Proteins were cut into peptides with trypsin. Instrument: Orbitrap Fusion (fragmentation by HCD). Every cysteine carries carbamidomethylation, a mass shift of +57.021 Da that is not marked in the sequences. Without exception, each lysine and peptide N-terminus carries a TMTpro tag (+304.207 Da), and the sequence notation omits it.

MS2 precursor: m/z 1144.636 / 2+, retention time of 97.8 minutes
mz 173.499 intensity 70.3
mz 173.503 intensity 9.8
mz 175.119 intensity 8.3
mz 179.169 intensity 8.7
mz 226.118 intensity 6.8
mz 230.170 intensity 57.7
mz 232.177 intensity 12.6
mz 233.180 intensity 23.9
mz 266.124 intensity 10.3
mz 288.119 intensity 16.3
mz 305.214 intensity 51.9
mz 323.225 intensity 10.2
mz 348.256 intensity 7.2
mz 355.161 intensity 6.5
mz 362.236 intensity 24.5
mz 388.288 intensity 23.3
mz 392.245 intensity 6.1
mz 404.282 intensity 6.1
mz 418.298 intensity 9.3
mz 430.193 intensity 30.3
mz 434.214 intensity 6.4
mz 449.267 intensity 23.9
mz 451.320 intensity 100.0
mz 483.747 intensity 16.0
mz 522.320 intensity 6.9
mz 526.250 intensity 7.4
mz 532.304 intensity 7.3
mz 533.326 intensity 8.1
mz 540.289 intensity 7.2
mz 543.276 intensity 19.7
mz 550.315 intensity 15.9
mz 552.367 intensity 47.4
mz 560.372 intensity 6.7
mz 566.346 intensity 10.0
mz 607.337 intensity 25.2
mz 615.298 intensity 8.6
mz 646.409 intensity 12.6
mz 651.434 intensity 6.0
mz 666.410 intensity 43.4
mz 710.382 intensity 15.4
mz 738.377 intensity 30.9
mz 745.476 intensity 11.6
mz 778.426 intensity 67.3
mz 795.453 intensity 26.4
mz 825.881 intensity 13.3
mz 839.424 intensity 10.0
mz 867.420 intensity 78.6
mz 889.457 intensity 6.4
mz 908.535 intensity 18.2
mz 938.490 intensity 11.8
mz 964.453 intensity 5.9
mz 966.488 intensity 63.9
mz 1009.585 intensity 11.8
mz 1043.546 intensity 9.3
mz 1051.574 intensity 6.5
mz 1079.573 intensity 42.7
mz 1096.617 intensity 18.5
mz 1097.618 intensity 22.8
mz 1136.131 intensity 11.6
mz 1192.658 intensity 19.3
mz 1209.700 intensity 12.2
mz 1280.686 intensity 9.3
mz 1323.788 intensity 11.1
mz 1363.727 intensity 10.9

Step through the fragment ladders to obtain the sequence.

Neutral precursor mass: 2287.257 Da, from m/z 1144.636 at charge 2+.

The y series is read from the C-terminus and starts from water plus a proton (19.018):
y1 451.320: +432.302 = K(+304.21)
y2 552.367: +101.047 = T
y3 666.410: +114.043 = N
y4 795.453: +129.043 = E
y5 908.535: +113.082 = L/I
y6 1009.585: +101.050 = T
y7 1096.617: +87.032 = S
y8 1209.700: +113.083 = L/I
Going from the last y ion to the whole peptide (MH+): 1078.56 = a gap that this step does not resolve

b ions: N-terminus first, starting mass one proton (1.007):
b1 362.236: +361.229 = G with the terminal +304.21
b2 449.267: +87.031 = S
b3 550.315: +101.048 = T
b4 607.337: +57.022 = G
b5 738.377: +131.040 = M
b6 867.420: +129.043 = E
b7 966.488: +99.068 = V
b8 1079.573: +113.085 = L/I
b9 1192.658: +113.085 = L/I

Record: peptide GSTGMEVLLSTLENTK, matched; mass 2287.259 Da, calculated. These steps cannot tell L from I.

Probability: 0.99
Annotated peaks: y1 (451.32); b6 (867.42); y4-NH3 (778.43); b7 (966.49); tag ion (305.21); y2 (552.37); y3 (666.41); b8 (1079.57); b5 (738.38); y4 (795.45); b4 (607.34); b1 (362.24); b2 (449.27); y7 iso1 (1097.62); b9 (1192.66); y7 (1096.62); y5 (908.54); b3 (550.32); a5 (710.38); y8 (1209.70); a7 (938.49); y6 (1009.59); prec-NH3++ (1136.13); a6 (839.42); b3-H2O (532.30); a3 (522.32); a8 (1051.57)